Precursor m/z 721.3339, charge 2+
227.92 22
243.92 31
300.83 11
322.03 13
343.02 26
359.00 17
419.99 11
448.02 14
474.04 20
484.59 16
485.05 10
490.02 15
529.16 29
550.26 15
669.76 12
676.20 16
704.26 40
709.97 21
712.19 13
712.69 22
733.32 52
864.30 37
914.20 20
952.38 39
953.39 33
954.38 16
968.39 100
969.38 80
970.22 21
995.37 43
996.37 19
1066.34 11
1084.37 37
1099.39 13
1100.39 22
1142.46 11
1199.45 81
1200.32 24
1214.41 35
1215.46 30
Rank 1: NLDMPAMTM[Oxidation]VFR
Confidence in the match: low, 60%
Other contenders: NLDMPAM[Oxidation]TMVFR - very low, 30%
Precursor neutral mass: 1440.653 Da
Assigned peaks (best match): 227.92 = b2, 322.03 = y2, 343.02 = b3, 474.04 = b4, 484.59 = y8^2+, 712.19 = precursor-H2O^2+, 968.39 = y8, 1099.39 = y9, 1214.41 = y10, 1215.46 = y10 isotope

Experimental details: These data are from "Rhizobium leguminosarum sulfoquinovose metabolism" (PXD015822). The material is from Rhizobium cf. leguminosarum. The study examines how Rhizobium leguminosarum metabolises sulfoquinovose by comparing whole-cell proteomes of cultures grown with and without sulfoquinovose. Five biological replicates per growth condition were analysed by label-free quantification. Conditions of this sample: material: whole cell lysate; treatment: sulfoquinovose. Cleaved with trypsin. The instrument was LTQ Orbitrap Elite, and the fragmentation method was CID. The fragment scans are low resolution (about ±0.5 m/z).